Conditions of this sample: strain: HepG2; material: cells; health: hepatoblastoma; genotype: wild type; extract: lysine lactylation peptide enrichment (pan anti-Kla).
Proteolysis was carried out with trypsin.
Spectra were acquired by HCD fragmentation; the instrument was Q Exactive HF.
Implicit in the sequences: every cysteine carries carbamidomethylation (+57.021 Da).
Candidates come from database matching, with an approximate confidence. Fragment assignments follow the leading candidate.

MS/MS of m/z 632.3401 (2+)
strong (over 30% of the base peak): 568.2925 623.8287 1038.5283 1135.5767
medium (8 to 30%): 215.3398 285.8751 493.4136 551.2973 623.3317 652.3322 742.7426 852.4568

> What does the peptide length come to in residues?
The peptide is 10 residues long.

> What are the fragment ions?
y4 551.2973, y5 652.3322, y6 852.4568, y8 1038.5283, y9 1135.5767, y9(2+) 568.2925, prec-18(2+) 623.3317, prec-17(2+) 623.8287

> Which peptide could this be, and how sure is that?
{"KPGEK[Lactyl]TFTQR": "90%"}